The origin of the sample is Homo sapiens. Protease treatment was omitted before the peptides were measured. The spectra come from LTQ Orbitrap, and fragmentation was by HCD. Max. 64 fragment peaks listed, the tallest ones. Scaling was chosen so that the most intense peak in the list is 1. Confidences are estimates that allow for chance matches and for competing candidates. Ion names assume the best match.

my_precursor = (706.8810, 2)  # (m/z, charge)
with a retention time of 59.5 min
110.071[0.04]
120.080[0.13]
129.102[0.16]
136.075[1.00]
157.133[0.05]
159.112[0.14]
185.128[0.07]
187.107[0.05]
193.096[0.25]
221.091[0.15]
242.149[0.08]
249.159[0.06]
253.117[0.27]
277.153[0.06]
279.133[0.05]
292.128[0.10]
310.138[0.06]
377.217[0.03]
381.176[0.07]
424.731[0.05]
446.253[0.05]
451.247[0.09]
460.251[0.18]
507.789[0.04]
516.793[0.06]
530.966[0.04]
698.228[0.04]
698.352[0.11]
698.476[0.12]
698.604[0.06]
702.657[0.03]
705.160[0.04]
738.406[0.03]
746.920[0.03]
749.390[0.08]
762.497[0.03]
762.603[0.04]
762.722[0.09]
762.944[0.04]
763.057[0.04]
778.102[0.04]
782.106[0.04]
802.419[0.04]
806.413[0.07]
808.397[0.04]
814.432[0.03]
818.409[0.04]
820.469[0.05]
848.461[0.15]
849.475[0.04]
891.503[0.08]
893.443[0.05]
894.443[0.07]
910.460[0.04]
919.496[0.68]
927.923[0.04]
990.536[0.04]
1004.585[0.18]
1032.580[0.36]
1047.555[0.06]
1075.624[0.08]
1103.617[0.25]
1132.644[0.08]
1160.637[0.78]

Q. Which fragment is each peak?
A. 253.117 is y2; 310.138 is y3; 381.176 is y4; 242.149 is b2; 749.390 is b6; 848.461 is b7; 424.731 is b7^2; 919.496 is b8; 460.251 is b8^2; 1032.580 is b9; 516.793 is b9^2; 1103.617 is b10; 1160.637 is b11; 292.128 is y3-18; 910.460 is y9-18; 451.247 is b8-18^2; 507.789 is b9-18^2; 820.469 is a7; 891.503 is a8; 1004.585 is a9; 1075.624 is a10; 1132.644 is a11; 157.133 is internal-AI-28; 185.128 is internal-AI; 193.096 is internal-GY-28; 221.091 is internal-GY; 136.075 is Imm-Y

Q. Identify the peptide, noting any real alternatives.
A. LQRSYTVAIAGYA, probability 99%